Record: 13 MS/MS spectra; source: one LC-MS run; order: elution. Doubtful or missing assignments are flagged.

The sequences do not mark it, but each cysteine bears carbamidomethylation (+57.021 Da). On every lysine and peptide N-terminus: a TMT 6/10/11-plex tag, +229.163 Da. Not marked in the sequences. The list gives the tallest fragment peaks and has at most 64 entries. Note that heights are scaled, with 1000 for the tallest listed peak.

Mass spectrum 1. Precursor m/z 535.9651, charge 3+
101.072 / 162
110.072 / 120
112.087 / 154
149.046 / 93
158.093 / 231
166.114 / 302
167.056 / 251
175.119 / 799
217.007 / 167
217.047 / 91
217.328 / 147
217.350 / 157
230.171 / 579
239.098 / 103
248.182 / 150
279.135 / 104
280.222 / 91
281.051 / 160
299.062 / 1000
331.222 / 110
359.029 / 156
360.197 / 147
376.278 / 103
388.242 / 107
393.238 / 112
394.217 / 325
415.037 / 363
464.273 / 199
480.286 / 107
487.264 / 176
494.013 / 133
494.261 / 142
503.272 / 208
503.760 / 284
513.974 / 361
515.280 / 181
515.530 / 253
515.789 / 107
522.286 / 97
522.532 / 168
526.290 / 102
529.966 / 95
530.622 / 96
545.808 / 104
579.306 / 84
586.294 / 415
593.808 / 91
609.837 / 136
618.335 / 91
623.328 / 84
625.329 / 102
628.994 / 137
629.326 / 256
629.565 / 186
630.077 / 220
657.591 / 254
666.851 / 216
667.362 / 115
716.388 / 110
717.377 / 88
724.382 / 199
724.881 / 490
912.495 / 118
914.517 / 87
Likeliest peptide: KNEEMQNVR (0.90)
Calculated mass: 1604.8710 Da; From protein: RB1-inducible coiled-coil protein 1 (Rb1cc1, D3ZHK4); Location: 1309-1317
Peak annotations: 175.119: y1, 480.286: b4++, 545.808: b5++, 609.837: b6++, 666.851: b7++, 716.388: b8++, 158.093: y1-NH3, 529.966: p-H2O+++, 101.072: Q immonium, 112.087: R-NH3 immonium, 230.171: intact tag

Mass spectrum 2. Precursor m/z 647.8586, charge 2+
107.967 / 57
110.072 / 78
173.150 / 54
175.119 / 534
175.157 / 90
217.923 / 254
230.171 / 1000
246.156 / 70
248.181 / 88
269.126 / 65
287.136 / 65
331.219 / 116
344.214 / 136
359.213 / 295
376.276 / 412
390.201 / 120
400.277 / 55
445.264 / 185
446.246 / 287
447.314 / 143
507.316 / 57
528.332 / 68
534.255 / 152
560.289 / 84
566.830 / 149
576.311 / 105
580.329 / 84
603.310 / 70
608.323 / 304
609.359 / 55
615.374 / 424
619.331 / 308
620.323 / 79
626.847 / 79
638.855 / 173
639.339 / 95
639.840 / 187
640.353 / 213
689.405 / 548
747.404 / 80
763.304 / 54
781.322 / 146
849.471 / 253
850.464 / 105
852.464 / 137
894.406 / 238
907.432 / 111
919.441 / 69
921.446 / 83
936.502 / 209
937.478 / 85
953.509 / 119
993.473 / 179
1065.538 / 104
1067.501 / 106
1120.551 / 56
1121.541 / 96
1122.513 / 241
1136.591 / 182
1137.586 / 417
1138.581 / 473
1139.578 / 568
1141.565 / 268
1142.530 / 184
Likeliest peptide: ESPSGTMK (0.98)
Calculated mass: 1293.7004 Da; From protein: Acylamino-acid-releasing enzyme (Apeh, P13676); Location: 96-103
Peak annotations: 376.276: y1, 507.316: y2, 849.471: y6, 936.502: y7, 359.213: b1, 446.246: b2, 919.441: b7, 331.219: a1, 638.855: p-H2O++, 639.339: p-NH3++, 230.171: intact tag

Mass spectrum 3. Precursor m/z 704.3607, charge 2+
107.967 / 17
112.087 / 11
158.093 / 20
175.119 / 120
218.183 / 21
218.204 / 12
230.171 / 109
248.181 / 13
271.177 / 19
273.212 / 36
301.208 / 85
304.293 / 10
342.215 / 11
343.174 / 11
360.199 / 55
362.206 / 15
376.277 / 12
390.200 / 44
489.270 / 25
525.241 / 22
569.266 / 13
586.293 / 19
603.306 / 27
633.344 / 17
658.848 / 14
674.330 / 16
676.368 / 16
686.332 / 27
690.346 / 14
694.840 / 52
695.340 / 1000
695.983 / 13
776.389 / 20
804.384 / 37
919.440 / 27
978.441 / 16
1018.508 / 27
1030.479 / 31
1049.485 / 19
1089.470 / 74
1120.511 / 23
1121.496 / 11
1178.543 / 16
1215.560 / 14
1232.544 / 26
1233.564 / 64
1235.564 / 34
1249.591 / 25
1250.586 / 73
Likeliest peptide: CVNSCQAALR (0.99)
Calculated mass: 1406.6961 Da; From protein: Polynucleotide kinase 3'-phosphatase (Pnkp, A0A0G2JUH4); Location: 407-416
Peak annotations: 175.119: y1, 919.440: y8, 1018.508: y9, 390.200: b1, 489.270: b2, 603.306: b3, 690.346: b4, 978.441: b6, 1049.485: b7, 1120.511: b8, 158.093: y1-NH3, 271.177: y2-NH3, 342.215: y3-NH3, 586.293: b3-NH3, 1215.560: b9-H2O, 362.206: a1, 695.340: p-H2O++, 112.087: R-NH3 immonium, 230.171: intact tag

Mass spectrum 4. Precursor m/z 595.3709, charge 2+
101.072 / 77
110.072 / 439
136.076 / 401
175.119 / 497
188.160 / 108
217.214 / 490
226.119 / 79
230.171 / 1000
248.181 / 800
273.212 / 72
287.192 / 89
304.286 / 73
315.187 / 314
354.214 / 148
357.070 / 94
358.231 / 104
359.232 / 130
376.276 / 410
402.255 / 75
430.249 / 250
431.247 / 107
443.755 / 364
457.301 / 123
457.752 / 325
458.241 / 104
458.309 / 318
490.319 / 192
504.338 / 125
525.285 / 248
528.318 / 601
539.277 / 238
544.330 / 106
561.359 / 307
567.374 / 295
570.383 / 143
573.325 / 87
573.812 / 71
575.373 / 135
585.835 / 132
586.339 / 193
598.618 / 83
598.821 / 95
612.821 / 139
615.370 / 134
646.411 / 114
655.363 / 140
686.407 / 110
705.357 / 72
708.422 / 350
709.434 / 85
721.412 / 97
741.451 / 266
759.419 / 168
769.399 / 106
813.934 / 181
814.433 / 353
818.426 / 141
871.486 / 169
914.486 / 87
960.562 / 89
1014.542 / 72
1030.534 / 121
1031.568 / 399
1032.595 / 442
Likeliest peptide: GGSLAAGAK (0.90)
Calculated mass: 1188.7232 Da
Peak annotations: 376.276: y1, 504.338: y3, 575.373: y4, 646.411: y5, 287.192: b1, 431.247: b3, 544.330: b4, 615.370: b5, 686.407: b6, 230.171: intact tag

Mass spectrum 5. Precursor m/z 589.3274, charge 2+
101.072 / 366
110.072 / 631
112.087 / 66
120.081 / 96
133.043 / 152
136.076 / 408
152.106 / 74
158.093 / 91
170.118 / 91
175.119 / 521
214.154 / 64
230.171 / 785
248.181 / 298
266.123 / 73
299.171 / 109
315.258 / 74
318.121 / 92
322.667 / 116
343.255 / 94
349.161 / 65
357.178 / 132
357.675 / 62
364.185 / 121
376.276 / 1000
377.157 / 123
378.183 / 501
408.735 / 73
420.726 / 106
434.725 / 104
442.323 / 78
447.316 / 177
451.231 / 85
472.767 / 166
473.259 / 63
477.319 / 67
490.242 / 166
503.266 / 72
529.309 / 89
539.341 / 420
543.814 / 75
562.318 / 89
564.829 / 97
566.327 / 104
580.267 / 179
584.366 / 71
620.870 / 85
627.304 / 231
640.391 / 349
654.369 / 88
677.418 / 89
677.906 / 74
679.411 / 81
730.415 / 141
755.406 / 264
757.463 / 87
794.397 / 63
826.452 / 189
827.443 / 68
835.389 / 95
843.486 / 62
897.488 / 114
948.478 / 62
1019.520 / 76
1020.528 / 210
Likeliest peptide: LVCQLCR (0.90)
Calculated mass: 1176.6310 Da; From protein: Tripartite motif-containing protein 46 (Trim46, A0A0G2JXN2); Location: 244-250
Peak annotations: 175.119: y1, 835.389: y6, 343.255: b1, 442.323: b2, 730.415: b4, 158.093: y1-NH3, 318.121: y2-NH3, 315.258: a1, 101.072: Q immonium, 112.087: R-NH3 immonium, 133.043: C(cam) immonium, 230.171: intact tag

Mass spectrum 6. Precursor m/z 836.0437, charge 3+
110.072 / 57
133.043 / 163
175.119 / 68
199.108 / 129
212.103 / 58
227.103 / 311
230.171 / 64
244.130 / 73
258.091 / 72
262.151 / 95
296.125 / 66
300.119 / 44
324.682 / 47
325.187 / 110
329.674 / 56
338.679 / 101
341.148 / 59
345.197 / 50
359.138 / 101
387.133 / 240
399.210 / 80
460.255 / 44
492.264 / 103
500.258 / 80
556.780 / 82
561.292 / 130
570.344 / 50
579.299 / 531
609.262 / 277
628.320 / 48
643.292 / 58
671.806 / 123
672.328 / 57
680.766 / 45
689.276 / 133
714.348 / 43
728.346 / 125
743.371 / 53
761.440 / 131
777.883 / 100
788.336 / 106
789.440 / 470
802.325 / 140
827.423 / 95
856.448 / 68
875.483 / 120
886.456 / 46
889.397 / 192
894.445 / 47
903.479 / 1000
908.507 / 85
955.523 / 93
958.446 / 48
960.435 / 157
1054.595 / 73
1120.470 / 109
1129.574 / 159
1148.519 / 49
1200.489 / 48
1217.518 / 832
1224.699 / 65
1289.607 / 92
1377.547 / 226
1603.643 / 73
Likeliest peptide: DFSPINPECPCATCQTHSR (0.99)
Calculated mass: 2505.1038 Da; From protein: Queuine tRNA-ribosyltransferase catalytic subunit 1 (Qtrt1, Q4QR99); Location: 309-327
Peak annotations: 175.119: y1, 262.151: y2, 399.210: y3, 500.258: y4, 628.320: y5, 889.397: y7, 960.435: y8, 1120.470: y9, 1217.518: y10, 609.262: y10++, 1377.547: y11, 689.276: y11++, 1603.643: y13, 802.325: y13++, 345.197: b1, 492.264: b2, 579.299: b3, 789.440: b5, 903.479: b6, 1129.574: b8, 1289.607: b9, 1200.489: y10-NH3, 680.766: y11-NH3++, 561.292: b3-H2O, 886.456: b6-NH3, 761.440: a5, 875.483: a6, 199.108: internal PE-CO, 212.103: internal NP, 227.103: internal PE, 258.091: internal CP, 325.187: internal PIN, 341.148: internal NPE, 387.133: internal PEC, 110.072: H immonium, 133.043: C(cam) immonium, 230.171: intact tag

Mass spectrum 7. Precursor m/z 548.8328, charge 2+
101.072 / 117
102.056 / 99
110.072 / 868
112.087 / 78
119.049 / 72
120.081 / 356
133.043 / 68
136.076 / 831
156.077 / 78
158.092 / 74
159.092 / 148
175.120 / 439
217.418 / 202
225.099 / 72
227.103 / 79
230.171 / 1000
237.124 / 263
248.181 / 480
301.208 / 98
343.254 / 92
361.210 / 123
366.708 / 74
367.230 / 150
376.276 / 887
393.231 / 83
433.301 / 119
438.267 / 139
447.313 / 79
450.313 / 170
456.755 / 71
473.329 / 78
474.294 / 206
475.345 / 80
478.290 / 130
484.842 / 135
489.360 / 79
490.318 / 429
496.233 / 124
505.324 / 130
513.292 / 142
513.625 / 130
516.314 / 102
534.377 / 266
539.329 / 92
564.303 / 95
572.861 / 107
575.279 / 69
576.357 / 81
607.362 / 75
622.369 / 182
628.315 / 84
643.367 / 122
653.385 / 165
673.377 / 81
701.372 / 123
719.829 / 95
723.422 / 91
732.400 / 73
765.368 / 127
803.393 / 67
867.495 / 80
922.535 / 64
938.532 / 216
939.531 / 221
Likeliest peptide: YTLITTR (0.80)
Peak annotations: 175.120: y1, 393.231: b1, 607.362: b3, 922.535: b6, 158.092: y1-NH3, 112.087: R-NH3 immonium, 136.076: Y immonium, 230.171: intact tag

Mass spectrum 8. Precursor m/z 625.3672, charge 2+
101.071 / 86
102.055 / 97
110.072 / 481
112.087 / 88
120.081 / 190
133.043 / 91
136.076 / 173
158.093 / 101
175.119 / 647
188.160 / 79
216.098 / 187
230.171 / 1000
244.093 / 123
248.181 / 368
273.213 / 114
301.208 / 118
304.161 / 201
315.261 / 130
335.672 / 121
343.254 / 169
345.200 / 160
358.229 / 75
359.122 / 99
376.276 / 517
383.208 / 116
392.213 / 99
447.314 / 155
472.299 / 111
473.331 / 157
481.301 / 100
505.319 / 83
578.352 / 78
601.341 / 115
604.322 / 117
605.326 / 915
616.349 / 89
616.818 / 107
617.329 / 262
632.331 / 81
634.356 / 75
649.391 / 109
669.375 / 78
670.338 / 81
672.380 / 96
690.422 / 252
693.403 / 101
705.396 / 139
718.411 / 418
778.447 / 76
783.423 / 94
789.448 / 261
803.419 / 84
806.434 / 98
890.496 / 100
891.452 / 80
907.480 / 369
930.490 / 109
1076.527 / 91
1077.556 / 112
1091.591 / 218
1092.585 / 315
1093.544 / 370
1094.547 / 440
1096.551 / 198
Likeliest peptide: LEEAMAK (0.99)
Calculated mass: 1248.7154 Da; From protein: Glutathione S-transferase omega (Gsto1, A6JHR8); Location: 153-159
Peak annotations: 376.276: y1, 447.314: y2, 578.352: y3, 649.391: y4, 907.480: y6, 343.254: b1, 472.299: b2, 601.341: b3, 672.380: b4, 803.419: b5, 315.261: a1, 102.055: E immonium, 230.171: intact tag
Probable co-eluting peptide: DTHSLFFR (2+, m/z 626.34): 175.119: y1, 669.375: y5, 670.338: b4, 783.423: b5, 806.434: y6, 930.490: b6, 1077.556: b7

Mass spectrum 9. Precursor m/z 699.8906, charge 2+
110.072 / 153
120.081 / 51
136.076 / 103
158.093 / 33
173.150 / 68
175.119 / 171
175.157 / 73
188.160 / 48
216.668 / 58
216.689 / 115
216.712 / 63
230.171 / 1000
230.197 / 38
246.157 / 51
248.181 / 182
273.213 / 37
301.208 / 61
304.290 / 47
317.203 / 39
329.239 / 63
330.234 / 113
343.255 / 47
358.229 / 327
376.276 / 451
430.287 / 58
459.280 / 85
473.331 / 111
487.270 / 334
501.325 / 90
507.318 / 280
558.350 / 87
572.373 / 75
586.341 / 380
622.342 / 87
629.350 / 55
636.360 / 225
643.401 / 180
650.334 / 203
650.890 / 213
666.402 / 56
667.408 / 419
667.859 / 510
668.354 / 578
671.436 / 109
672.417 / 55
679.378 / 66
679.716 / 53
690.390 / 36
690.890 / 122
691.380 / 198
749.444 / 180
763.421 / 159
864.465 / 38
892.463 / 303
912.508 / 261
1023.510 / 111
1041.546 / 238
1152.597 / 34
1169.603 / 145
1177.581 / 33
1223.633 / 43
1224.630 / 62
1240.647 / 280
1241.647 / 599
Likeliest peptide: QEYLEMK (0.99)
Calculated mass: 1397.7630 Da; From protein: E3 ubiquitin/ISG15 ligase TRIM25 (Trim25, Q6P7B3); Location: 242-248
Peak annotations: 376.276: y1, 507.318: y2, 636.360: y3, 749.444: y4, 912.508: y5, 1041.546: y6, 358.229: b1, 487.270: b2, 650.334: b3, 763.421: b4, 892.463: b5, 1023.510: b6, 330.234: a1, 459.280: a2, 622.342: a3, 864.465: a5, 690.890: p-H2O++, 691.380: p-NH3++, 136.076: Y immonium, 230.171: intact tag

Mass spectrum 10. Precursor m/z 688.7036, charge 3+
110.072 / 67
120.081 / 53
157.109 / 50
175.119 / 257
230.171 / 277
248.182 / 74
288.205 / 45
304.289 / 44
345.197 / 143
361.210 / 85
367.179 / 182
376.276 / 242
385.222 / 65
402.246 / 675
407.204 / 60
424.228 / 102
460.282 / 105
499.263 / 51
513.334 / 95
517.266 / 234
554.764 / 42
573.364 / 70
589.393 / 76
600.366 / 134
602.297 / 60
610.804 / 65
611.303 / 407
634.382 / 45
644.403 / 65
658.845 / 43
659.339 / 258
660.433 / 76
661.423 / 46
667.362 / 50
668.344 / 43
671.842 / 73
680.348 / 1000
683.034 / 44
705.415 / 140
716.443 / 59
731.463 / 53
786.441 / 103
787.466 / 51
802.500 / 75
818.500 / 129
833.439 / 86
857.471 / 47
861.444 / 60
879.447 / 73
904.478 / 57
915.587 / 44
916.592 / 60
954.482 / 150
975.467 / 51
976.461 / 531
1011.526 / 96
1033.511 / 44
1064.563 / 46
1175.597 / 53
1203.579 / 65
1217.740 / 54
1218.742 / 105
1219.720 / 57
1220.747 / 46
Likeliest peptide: YLQAIMDSNAQSHK (0.99)
Calculated mass: 2063.0876 Da; From protein: Phosphatidylinositol-3,5-bisphosphate 3-phosphatase MTMR2 (Mtmr2, A6JN73); Location: 302-315
Peak annotations: 376.276: y1, 513.334: y2, 600.366: y3, 680.348: y10++, 634.382: b3, 705.415: b4, 818.500: b5, 1064.563: b7, 671.842: y10-NH3++, 683.034: p-NH3+++, 110.072: H immonium, 230.171: intact tag
Probable co-eluting peptide: MVLAAAGGVK (2+, m/z 687.93): 460.282: b2, 573.364: b3, 644.403: b4, 731.463: y6, 802.500: y7, 915.587: y8

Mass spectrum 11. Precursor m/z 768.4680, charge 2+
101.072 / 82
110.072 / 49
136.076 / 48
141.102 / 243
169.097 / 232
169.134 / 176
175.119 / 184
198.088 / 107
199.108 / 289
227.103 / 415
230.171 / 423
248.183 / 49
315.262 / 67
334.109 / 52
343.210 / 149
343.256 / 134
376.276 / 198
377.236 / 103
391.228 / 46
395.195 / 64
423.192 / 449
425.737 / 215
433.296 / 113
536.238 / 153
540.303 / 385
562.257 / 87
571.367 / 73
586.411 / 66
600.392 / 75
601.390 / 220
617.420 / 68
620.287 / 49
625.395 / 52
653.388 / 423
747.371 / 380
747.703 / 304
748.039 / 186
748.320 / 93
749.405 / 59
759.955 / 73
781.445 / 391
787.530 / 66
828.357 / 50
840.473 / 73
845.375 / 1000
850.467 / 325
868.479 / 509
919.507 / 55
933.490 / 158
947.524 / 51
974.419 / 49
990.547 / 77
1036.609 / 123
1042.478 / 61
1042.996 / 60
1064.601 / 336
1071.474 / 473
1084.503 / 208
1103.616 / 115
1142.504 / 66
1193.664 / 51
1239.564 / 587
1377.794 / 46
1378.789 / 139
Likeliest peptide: LNYEGLAIGK (0.90)
Calculated mass: 1534.9125 Da; From protein: Angel homolog 2 (Angel2, F1LT13); Location: 369-378
Peak annotations: 376.276: y1, 433.296: y2, 617.420: y4, 787.530: y6, 1193.664: y9, 343.256: b1, 749.405: b4, 919.507: b6, 990.547: b7, 1103.616: b8, 600.392: y4-NH3, 315.262: a1, 759.955: p-NH3++, 136.076: Y immonium, 230.171: intact tag
Probable co-eluting peptide: FYIQSPVPAPEPGENTGDR (3+, m/z 768.39): 175.119: y1, 540.303: b2, 562.257: y5, 653.388: b3, 748.320: y7, 781.445: b4, 845.375: y8, 868.479: b5, 974.419: y9, 1064.601: b7, 1071.474: y10, 1142.504: y11, 1239.564: y12

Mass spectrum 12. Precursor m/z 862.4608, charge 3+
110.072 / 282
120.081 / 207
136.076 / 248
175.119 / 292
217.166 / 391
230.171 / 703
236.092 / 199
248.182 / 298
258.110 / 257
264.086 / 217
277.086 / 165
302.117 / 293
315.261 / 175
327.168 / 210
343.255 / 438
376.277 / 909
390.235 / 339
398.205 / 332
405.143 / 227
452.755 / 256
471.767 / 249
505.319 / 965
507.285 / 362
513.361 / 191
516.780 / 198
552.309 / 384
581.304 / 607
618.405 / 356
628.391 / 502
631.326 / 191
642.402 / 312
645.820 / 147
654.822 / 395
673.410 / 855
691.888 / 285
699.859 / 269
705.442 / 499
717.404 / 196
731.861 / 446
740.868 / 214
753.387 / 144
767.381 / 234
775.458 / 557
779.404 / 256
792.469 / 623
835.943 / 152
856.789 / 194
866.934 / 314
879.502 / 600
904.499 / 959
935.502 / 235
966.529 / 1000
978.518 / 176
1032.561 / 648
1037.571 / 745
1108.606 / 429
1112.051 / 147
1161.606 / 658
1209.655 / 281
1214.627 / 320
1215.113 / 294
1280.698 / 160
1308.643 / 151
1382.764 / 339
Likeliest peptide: SQADKDYYQLQAVLEAER (0.90)
Calculated mass: 2584.3539 Da; From protein: Rho-associated protein kinase 1 (Rock1, Q63644); Location: 597-614
Peak annotations: 175.119: y1, 631.326: b4, 552.309: b6++, 779.404: b9++, 835.943: b10++, 935.502: b12++, 1032.561: b14-H2O++, 856.789: p-NH3+++, 136.076: Y immonium, 230.171: intact tag

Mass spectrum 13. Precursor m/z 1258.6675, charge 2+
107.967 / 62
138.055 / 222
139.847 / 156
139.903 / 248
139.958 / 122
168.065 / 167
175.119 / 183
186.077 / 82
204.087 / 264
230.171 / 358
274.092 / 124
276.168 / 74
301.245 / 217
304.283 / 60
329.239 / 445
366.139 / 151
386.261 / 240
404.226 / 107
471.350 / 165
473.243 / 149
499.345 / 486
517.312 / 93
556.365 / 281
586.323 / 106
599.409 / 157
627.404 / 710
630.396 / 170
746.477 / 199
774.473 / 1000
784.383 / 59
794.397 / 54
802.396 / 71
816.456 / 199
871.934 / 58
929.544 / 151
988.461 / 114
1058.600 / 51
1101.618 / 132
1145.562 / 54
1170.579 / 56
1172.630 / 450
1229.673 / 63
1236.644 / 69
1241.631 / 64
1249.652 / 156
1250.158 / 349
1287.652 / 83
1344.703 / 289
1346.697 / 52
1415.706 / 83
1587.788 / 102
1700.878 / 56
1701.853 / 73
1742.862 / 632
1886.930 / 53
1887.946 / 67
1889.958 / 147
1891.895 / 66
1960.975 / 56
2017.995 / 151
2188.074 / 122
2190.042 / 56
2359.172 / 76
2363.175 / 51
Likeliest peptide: VGIGAFPTEQDNEIGELLQTR (0.99)
Calculated mass: 2515.3121 Da; From protein: Adenylosuccinate synthetase isozyme 2 (Adss2, A6JGD7); Location: 304-324
Peak annotations: 175.119: y1, 276.168: y2, 404.226: y3, 517.312: y4, 630.396: y5, 816.456: y7, 929.544: y8, 1172.630: y10, 1287.652: y11, 1415.706: y12, 1742.862: y15, 871.934: y15++, 1960.975: y17, 2017.995: y18, 2188.074: y20, 329.239: b1, 386.261: b2, 499.345: b3, 556.365: b4, 627.404: b5, 774.473: b6, 1101.618: b9, 1229.673: b10, 1344.703: b11, 1587.788: b13, 1700.878: b14, 1886.930: b16, 301.245: a1, 471.350: a3, 599.409: a5, 746.477: a6, 1249.652: p-H2O++, 1250.158: p-NH3++, 230.171: intact tag, 1887.946: b16 isotope

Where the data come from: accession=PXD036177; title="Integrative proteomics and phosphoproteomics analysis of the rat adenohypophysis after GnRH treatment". Sample source (organism): Rattus norvegicus. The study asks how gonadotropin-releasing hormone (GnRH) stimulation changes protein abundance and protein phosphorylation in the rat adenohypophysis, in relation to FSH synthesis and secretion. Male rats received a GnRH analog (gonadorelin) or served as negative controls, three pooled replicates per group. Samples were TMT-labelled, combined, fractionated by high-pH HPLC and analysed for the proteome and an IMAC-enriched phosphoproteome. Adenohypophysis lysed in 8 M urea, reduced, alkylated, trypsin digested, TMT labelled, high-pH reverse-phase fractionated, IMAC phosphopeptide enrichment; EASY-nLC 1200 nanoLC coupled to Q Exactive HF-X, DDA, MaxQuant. Cleavage enzyme: trypsin. Fragmentation was done with HCD.